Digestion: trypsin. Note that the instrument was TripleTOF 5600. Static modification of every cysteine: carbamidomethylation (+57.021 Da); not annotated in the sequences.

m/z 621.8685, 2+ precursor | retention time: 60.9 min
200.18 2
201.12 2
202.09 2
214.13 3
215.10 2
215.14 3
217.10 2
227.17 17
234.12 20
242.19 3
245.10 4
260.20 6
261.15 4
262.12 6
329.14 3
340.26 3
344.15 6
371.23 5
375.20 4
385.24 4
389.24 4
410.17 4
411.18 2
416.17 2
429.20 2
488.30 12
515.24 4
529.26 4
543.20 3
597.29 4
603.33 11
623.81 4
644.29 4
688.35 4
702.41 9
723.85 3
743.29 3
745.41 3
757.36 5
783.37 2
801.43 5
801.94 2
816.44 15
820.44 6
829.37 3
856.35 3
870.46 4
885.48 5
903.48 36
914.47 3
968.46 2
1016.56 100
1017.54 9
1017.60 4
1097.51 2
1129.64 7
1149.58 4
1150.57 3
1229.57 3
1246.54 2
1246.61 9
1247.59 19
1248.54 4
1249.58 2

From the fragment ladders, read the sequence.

Charge 2+ and m/z 621.8685 put the neutral mass of the precursor at 1241.722 Da.

With water plus a proton (19.018) as the starting point, the y ladder from the C-terminus reads:
y2 260.20: +241.18 = tentatively K + L/I, order unknown
y3 389.24: +129.04 = E
y4 488.30: +99.06 = V
y5 603.33: +115.03 = D
y6 702.41: +99.08 = V
y7 816.44: +114.03 = N
y8 903.48: +87.04 = S
y9 1016.56: +113.08 = L/I
y10 1129.64: +113.08 = L/I
Last y ion to whole peptide (MH+): 113.09 = L/I

Beginning at a proton (1.007), read the b ions from the N-terminus:
b2 227.17: +226.16 = possibly L/I + L/I
b3 340.26: +113.09 = L/I

From these steps alone: LLLSNVDVE<gap 241.18>. Any L could be I.

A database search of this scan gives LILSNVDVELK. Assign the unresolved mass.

LK accounts for the 241.18 gap (calc. 241.179).
The whole peptide comes to 1241.723 Da, against 1241.722 measured.

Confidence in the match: secure
Matched peaks:
- y_2, 260.20
- y_3, 389.24
- y_4, 488.30
- y_5, 603.33
- y_6, 702.41
- y_7, 816.44
- y_8, 903.48
- y_9, 1016.56
- y_10, 1129.64
- b_2, 227.17
- b_3, 340.26
- y_3-H2O, 371.23
- y_8-H2O, 885.48
- internal LS, 201.12
- internal SNVD, 416.17